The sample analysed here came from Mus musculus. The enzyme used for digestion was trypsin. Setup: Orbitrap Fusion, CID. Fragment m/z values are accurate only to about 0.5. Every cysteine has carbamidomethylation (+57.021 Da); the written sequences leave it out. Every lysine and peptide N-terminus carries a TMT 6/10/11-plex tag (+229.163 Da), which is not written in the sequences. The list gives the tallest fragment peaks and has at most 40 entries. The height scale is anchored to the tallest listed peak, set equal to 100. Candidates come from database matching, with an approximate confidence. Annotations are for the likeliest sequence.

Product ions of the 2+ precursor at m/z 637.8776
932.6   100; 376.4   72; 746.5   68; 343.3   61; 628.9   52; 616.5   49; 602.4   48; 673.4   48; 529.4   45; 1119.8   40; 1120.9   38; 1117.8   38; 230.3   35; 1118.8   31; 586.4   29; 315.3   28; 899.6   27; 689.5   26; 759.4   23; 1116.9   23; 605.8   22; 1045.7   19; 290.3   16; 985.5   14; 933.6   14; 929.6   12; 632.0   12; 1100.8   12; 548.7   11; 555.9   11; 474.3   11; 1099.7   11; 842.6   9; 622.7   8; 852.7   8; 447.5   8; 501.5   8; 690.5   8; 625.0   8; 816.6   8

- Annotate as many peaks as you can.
  a1 at 315.3 | b1 at 343.3 | y1 at 376.4 | a2 at 501.5 | b2 at 529.4 | b3 at 586.4 | y3 at 602.4 | precursor-H2O 2+ at 628.9 | b4 at 673.4 | y4 at 689.5 | y4 isotope at 690.5 | y5 at 746.5 | b6 at 899.6 | y6 at 932.6 | y6 isotope at 933.6

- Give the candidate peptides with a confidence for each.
  LWGSPEK, probability 98%